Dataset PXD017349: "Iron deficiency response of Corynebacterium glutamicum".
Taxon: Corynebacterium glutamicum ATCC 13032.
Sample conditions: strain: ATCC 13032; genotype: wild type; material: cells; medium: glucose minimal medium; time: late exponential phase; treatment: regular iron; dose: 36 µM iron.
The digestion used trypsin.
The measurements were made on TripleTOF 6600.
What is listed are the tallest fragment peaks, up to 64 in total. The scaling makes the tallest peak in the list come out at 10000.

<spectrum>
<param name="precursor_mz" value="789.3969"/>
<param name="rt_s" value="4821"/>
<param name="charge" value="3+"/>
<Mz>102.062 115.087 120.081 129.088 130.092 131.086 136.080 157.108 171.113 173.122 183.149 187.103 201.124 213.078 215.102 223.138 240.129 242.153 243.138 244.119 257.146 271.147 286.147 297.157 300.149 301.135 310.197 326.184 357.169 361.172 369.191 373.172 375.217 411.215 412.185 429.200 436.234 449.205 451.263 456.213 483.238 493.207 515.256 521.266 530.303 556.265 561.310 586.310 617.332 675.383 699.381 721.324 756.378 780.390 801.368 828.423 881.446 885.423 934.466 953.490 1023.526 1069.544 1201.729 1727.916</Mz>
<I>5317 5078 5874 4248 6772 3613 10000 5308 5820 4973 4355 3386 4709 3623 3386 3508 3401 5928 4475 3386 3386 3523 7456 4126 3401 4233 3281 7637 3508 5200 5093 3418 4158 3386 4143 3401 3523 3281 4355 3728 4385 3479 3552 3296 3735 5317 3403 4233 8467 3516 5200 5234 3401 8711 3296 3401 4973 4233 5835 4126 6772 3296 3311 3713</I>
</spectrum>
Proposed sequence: ETLIQNGEVDMIAATYSINAGR
Chance of being right: 0.90
PTMs: none
Precursor error: +4.4 ppm
Matched intensity: 21%
Cleavages seen: 7 of 21
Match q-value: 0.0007
From protein: Glutamate-binding protein GluB (gluB, P48242)
Residues: 102-123
Organism: Corynebacterium glutamicum
Measured neutral mass: 2365.169 Da
Order not fixed by the main ion series: E1-G7, V9-I12, I18-R22
Explained peaks: {"780.390": "y7+", "617.332": "y6+", "286.147": "y3-NH3+", "1023.526": "y10+", "934.466": "y9-H2O+", "157.108": "y1-H2O+", "881.446": "y8+", "885.423": "b8+", "530.303": "y5+", "756.378": "b7+", "257.146": "y5-NH3++"}